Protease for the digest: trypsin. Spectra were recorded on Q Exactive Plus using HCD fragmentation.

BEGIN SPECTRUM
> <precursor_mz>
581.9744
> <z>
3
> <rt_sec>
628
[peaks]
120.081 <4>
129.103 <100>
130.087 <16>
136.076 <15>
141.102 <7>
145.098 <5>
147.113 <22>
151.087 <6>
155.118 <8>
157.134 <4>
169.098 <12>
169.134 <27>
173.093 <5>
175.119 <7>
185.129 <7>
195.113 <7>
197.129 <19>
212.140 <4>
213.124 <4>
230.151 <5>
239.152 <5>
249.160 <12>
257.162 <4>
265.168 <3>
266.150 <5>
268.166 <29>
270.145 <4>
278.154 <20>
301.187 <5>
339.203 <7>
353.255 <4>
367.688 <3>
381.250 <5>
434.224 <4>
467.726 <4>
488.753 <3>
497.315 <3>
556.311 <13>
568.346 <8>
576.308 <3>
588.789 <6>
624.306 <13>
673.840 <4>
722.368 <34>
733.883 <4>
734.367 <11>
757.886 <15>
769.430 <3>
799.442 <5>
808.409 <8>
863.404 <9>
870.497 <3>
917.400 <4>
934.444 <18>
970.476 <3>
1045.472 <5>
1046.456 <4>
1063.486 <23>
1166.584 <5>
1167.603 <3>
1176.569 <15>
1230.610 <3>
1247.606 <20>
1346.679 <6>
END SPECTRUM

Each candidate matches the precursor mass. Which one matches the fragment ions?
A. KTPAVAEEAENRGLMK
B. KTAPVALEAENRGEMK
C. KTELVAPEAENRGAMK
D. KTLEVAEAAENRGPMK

KTAPVALEAENRGEMK, listed as B. Matched fragment ions of the b and y series: 15 for A, 23 for B, 6 for C and 6 for D.

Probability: 0.99
Peak annotations: 129.103 = y1-H2O; 130.087 = y1-NH3; 141.102 = int. AP-CO; 145.098 = int. TA-CO; 147.113 = y1; 157.134 = int. AL-CO; 169.098 = int. AP; 169.134 = int. PV-CO; 173.093 = int. TA; 185.129 = int. AL; 197.129 = int. PV; 212.140 = b2-H2O; 213.124 = b2-NH3; 230.151 = b2; 249.160 = b5++; 268.166 = int. APV; 270.145 = int. TAP; 278.154 = y2; 301.187 = b3; 339.203 = int. APVA; 367.688 = y6++; 381.250 = int. PVAL; 467.726 = y8++; 497.315 = b5; 568.346 = b6; 588.789 = y10++; 624.306 = y11++; 673.840 = y12++; 722.368 = y13++; 733.883 = b14++; 734.367 = y6; 757.886 = y14++; 808.409 = y15++; 863.404 = y7; 934.444 = y8; 1045.472 = y9-H2O; 1046.456 = y9-NH3; 1063.486 = y9; 1176.569 = y10; 1247.606 = y11; 1346.679 = y12